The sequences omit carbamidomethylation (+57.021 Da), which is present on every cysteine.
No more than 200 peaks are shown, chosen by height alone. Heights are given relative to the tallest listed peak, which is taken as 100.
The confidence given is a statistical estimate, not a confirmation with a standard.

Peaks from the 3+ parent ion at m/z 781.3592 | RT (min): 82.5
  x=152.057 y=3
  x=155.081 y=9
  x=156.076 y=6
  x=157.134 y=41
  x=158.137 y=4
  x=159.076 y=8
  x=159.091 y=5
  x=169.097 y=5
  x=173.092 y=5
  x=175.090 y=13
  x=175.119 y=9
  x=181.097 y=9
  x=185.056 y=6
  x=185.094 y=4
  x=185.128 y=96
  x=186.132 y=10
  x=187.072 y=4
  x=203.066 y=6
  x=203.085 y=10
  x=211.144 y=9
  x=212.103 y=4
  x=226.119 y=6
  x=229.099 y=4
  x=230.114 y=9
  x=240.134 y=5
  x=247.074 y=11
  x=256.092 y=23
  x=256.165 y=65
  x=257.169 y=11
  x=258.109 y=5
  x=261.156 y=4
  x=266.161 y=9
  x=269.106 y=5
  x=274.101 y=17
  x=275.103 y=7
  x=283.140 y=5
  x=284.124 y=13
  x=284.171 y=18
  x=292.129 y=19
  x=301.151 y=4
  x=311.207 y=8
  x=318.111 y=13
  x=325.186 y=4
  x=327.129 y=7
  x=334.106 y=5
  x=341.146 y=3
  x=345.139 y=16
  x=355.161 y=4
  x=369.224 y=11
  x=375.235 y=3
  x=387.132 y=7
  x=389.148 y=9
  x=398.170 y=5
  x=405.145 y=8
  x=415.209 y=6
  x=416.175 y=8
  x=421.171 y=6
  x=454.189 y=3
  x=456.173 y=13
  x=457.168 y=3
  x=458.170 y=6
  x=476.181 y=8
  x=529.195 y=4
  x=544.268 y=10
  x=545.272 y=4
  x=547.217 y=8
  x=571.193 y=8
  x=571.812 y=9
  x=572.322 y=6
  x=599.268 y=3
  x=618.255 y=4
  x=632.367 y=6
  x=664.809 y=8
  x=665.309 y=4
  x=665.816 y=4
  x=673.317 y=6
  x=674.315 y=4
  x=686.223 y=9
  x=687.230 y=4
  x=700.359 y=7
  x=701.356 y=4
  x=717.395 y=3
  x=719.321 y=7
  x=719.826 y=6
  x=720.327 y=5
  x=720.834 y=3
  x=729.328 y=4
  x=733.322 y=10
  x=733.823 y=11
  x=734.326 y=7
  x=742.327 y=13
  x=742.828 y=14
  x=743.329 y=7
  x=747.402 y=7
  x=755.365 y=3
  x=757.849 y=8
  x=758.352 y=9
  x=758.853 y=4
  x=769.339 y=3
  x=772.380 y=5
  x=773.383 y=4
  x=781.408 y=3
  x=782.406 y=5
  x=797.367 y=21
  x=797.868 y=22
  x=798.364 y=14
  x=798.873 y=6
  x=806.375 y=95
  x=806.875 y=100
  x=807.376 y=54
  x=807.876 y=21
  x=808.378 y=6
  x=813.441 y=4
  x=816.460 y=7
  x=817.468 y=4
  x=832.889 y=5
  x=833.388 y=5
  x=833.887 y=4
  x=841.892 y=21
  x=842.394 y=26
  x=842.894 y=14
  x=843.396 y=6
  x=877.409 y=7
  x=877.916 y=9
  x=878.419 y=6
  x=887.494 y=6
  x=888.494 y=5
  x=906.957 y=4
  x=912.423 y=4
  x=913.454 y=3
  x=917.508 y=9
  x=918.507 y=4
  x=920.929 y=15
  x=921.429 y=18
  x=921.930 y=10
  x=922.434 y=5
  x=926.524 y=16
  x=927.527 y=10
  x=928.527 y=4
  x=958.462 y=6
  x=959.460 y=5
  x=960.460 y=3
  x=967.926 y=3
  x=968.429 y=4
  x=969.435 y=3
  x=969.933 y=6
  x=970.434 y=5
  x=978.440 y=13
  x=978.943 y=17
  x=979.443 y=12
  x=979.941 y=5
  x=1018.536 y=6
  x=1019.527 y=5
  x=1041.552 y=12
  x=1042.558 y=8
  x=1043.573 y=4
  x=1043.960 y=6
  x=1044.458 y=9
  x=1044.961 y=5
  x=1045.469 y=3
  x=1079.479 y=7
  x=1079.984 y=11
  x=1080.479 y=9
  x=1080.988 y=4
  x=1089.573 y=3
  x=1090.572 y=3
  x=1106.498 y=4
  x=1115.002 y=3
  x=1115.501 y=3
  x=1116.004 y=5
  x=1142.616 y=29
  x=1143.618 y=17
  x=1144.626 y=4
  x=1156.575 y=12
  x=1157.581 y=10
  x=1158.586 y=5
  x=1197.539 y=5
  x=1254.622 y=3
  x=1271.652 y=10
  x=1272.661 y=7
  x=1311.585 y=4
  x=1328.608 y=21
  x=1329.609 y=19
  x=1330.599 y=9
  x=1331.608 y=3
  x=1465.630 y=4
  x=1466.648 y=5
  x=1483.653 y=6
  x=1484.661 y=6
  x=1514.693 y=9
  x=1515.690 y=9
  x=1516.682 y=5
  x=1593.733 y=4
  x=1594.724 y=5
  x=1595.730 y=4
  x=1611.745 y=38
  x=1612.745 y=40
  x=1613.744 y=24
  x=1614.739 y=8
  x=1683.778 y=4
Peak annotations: 284.171 -> y2+ +HK | 415.209 -> y3+ +M | 700.359 -> y5+ +RE | 813.441 -> y6+ +L | 926.524 -> y7+ +L | 1041.552 -> y8+ +D | 1156.575 -> y9+ +D | 1514.693 -> y13+ | 757.849 -> y13++ | 1611.745 -> y14+ +P | 806.375 -> y14++ | 841.892 -> y15++ +A | 877.409 -> y16++ +A | 920.929 -> y17++ +S | 978.440 -> y18++ +D | 1043.960 -> y19++ +M | 1079.479 -> y20++ +A | 1115.002 -> y21++ +A | 185.128 -> b2+ +IA | 256.165 -> b3+ +A | 266.161 -> y2-H2O+ | 1593.733 -> y14-H2O+ | 1594.724 -> y14-NH3+ | 797.367 -> y14-H2O++ | 832.889 -> y15-H2O++ | 912.423 -> y17-NH3++ | 969.933 -> y18-NH3++ | 157.134 -> a2+ | 155.081 -> internal PG | 159.076 -> internal SA | 169.097 -> internal AP | 175.090 -> internal AM-CO | 185.056 -> internal DS-H2O | 187.072 -> internal GE | 203.066 -> internal DS | 203.085 -> internal AM | 212.103 -> internal SAA-H2O | 226.119 -> internal APG | 230.114 -> internal SAA | 240.134 -> internal AAP | 247.074 -> internal MD | 256.092 -> internal DSA-H2O | 269.106 -> internal MH | 274.101 -> internal DSA | 284.124 -> internal PGE | 318.111 -> internal AMD | 334.106 -> internal MDS | 341.146 -> internal PGEG | 345.139 -> internal DSAA | 355.161 -> internal APGE | 389.148 -> internal AAMD | 405.145 -> internal AMDS | 456.173 -> internal PGEGD | 158.137 -> a2+ M+1 | 186.132 -> b2+ M+1 | 257.169 -> b3+ M+1 | 275.103 -> internal DSA M+1 | 701.356 -> y5+ M+1 | 758.352 -> y13++ M+1 | 758.853 -> y13++ M+2 | 797.868 -> y14-H2O++ M+1 | 798.364 -> y14-H2O++ M+2 | 806.875 -> y14++ M+1 | 807.376 -> y14++ M+2 | 807.876 -> y14++ M+3 | 833.388 -> y15-H2O++ M+1 | 833.887 -> y15-H2O++ M+2 | 842.394 -> y15++ M+1 | 842.894 -> y15++ M+2 | 843.396 -> y15++ M+3 | 877.916 -> y16++ M+1 | 878.419 -> y16++ M+2 | 921.429 -> y17++ M+1 | 921.930 -> y17++ M+2 | 922.434 -> y17++ M+3 | 927.527 -> y7+ M+1 | 928.527 -> y7+ M+2 | 970.434 -> y18-NH3++ M+1 | 978.943 -> y18++ M+1 | 979.443 -> y18++ M+2 | 979.941 -> y18++ M+3 | 1042.558 -> y8+ M+1 | 1044.458 -> y19++ M+1 | 1044.961 -> y19++ M+2 | 1045.469 -> y19++ M+3 | 1079.984 -> y20++ M+1 | 1080.479 -> y20++ M+2 | 1080.988 -> y20++ M+3 | 1115.501 -> y21++ M+1 | 1116.004 -> y21++ M+2 | 1157.581 -> y9+ M+1 | 1158.586 -> y9+ M+2 | 1515.690 -> y13+ M+1 | 1516.682 -> y13+ M+2 | 1595.730 -> y14-NH3+ M+1 | 1612.745 -> y14+ M+1 | 1613.744 -> y14+ M+2 | 1614.739 -> y14+ M+3
Sequence: IAAMDSAAPGEGDDDLLREMHK
Conf.: high, 99%
Modifications: none
Elemental formula: C96H156N28O36S2
Precursor error: -5.2 ppm
Bonds covered: 16 of 21
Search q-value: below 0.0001
Source protein: Leucine--tRNA ligase (leuS, Q5LMY0)
Measured neutral mass: 2341.056 Da
Likely interfering peptide: YQEPQGLDSGILSR (2+), giving 175.119 -> y1+ | 292.129 -> b2+ | 375.235 -> y3+ | 421.171 -> b3+ | 747.402 -> y7+ | 917.508 -> y9+ | 1142.616 -> y11+ | 1271.652 -> y12+

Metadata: Organisms in this study: Alteromonas macleodii and Ruegeria pomeroyi DSS-3. Sample conditions: strain: DSS-3; material: cells; medium: glucose + acetate. Peptides were generated by digestion with trypsin. Spectra from Orbitrap Fusion.